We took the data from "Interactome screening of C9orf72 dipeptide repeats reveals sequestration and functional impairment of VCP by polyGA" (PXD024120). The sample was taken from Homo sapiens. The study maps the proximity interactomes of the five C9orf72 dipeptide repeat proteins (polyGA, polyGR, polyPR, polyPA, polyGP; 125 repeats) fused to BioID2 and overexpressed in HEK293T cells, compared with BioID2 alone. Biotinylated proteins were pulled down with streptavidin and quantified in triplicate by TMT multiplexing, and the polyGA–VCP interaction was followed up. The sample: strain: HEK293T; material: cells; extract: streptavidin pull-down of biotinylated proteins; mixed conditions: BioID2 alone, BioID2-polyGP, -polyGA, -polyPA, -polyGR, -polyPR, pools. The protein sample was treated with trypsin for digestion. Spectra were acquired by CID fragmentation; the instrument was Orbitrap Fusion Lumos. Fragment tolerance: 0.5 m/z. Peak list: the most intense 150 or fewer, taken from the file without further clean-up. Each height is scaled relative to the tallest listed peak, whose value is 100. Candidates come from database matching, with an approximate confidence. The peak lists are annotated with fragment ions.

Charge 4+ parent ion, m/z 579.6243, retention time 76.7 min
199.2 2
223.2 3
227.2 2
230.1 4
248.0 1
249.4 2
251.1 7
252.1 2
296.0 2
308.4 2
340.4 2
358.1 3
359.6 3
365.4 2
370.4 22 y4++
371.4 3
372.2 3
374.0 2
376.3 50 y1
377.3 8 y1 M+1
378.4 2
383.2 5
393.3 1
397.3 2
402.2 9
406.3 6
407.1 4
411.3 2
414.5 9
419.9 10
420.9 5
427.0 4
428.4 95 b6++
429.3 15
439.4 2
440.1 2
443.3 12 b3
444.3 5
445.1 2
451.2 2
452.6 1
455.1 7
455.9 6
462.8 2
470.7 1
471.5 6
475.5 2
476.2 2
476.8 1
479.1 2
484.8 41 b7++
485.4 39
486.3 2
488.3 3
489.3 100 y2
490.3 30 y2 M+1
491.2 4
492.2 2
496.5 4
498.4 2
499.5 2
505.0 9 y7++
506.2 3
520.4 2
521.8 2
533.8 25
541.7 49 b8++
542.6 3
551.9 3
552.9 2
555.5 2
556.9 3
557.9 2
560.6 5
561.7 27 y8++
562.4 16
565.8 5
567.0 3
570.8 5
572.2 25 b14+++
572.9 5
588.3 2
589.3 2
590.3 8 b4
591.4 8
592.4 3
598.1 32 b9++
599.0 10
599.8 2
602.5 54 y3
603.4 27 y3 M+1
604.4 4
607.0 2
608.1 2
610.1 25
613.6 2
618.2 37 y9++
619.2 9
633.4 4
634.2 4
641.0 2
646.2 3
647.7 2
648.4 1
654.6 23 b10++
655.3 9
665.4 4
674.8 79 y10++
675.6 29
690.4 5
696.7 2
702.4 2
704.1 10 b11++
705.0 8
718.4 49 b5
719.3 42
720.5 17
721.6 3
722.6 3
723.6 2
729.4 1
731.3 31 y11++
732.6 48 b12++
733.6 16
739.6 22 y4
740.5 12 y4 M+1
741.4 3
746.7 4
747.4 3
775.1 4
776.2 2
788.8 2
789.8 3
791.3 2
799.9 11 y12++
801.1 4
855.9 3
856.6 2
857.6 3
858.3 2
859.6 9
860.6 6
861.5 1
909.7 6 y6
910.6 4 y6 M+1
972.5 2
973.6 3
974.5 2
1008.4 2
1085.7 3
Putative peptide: (tmt)-AAAFQHLLLLVGIHLLK(tmt)
Probability: 99%
Other candidates: none
Formula: C106[13C]8H189N25[15N]2O23 | Calculated monoisotopic mass: 2314.4659 Da | Error: +1.0 ppm | Cleavages seen: 14 of 16 | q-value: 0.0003 | Measured neutral mass: 2314.468 Da | Order not shown by the fragments: A1-A3